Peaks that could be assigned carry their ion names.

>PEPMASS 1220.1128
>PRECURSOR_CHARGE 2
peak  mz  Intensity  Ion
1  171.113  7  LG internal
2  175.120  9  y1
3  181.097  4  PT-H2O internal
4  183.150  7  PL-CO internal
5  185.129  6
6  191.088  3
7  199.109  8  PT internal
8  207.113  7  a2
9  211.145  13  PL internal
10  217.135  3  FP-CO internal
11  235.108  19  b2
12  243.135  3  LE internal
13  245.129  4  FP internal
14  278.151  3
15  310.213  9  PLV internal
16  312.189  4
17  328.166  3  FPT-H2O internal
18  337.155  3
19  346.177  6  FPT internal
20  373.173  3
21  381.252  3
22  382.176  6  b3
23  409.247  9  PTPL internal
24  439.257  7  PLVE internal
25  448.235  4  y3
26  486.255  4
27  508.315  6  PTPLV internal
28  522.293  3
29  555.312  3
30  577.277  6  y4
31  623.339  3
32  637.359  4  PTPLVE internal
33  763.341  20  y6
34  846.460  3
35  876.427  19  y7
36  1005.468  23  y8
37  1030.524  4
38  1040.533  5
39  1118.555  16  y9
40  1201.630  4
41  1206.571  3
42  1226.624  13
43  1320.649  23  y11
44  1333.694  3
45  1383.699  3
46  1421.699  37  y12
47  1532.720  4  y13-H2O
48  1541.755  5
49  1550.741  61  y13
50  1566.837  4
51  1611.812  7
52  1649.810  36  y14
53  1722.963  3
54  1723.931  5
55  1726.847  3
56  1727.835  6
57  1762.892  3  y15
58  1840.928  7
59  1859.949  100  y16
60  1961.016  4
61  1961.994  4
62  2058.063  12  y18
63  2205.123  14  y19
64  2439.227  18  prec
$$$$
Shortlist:
#1 YAFPTPLVETTTLELGEEC(cam)LR [almost certain]
Modified residues: carbamidomethylation on C19
Molecular formula: C109H171N25O36S
Monoisotopic mass: 2438.2039 Da
Share of listed intensity explained: 81%
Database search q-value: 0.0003
Protein: Aminopeptidase N (pepN7, A0ABY3Z8H7)
Protein positions: 805-825
Measured neutral mass: 2438.211 Da
Order not shown by the fragments: Y1-A2, P4-T5, G16-E17, C19-L20

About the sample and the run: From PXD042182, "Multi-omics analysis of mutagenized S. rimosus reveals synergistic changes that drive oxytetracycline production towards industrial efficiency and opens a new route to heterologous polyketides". Sample from Streptomyces rimosus subsp. rimosus. The sample: material: cells. Digestion of the proteins employed trypsin. Run on Q Exactive HF. The peak lists were processed by MaxQuant, which moves fragments of known charge to their 1+ m/z.